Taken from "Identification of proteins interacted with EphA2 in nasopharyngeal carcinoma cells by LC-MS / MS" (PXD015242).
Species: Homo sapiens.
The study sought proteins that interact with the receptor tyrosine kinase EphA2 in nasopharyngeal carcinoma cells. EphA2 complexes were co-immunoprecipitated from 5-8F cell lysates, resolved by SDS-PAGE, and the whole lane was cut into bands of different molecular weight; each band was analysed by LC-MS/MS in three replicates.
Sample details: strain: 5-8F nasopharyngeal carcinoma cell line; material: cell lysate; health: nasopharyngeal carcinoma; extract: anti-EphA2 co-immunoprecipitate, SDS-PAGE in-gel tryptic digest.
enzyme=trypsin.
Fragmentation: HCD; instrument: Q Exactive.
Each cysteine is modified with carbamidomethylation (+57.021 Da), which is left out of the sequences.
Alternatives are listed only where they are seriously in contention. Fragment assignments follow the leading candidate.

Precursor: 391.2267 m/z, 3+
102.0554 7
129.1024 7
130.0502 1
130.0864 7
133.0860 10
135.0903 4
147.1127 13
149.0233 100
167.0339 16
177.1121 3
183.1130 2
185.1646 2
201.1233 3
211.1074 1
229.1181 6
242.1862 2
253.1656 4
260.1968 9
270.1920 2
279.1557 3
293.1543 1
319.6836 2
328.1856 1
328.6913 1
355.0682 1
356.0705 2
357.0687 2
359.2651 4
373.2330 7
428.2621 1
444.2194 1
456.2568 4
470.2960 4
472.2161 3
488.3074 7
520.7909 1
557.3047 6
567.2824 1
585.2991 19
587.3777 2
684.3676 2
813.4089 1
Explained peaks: immonium E (102.0554) | y(1)-H2O (129.1024) | y(1)-NH3 (130.0864) | y(1) (147.1127) | y(2)-H2O (242.1862) | b(2)-NH3 (253.1656) | y(2) (260.1968) | b(2) (270.1920) | b(5) 2+ (293.1543) | int(VEV) (328.1856) | y(3) (359.2651) | a(4) (428.2621) | b(4) (456.2568) | y(4)-H2O (470.2960) | int(REGQ[Deamidated]) (472.2161) | y(4) (488.3074) | y(9)-H2O 2+ (520.7909) | a(5) (557.3047) | b(5)-H2O (567.2824) | b(5) (585.2991) | y(5) (587.3777) | b(6) (684.3676) | b(7) (813.4089)
First choice: IREGQ[Deamidated]VEVLK
Posterior probability: 99%
PTMs: deamidation on Q5
Chemical formula: C51H90N14O17
Precursor mass error: -2.2 ppm
Intensity explained: 40%
Bonds covered: 7 of 9
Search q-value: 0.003
Protein: Caveolae-associated protein 1 (CAVIN1, Q6NZI2)
Position in protein: 328-337
Measured neutral mass: 1170.658 Da
Order not fixed by the main ion series: I1-R2, E3-G4